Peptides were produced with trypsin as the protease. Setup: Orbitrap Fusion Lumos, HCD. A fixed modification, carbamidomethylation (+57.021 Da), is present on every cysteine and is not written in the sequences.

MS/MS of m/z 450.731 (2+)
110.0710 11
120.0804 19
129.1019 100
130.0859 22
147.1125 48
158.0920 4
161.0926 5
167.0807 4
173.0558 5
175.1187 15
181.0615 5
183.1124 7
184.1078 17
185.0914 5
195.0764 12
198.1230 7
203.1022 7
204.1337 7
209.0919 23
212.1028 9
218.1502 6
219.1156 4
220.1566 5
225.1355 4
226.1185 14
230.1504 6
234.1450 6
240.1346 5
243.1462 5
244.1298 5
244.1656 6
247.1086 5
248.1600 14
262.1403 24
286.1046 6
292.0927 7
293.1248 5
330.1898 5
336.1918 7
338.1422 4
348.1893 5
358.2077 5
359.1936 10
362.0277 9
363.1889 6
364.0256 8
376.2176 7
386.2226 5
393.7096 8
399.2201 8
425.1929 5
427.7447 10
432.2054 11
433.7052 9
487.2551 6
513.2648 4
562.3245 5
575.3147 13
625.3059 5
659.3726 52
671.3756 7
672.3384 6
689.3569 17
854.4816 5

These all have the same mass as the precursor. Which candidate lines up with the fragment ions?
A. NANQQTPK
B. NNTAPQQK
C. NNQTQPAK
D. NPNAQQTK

Option D.

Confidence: 0.99
Ion assignments:
ion	m/z
y1-H2O	129.1019
y1-NH3	130.0859
y1	147.1125
a2	184.1078
b2-NH3	195.0764
b2	212.1028
y2-H2O	230.1504
y4-NH3(2+)	244.1298
y2	248.1600
y3-H2O	358.2077
y3-NH3	359.1936
y3	376.2176
y7(2+)	393.7096
y4-NH3	487.2551
y5	575.3147
y6	689.3569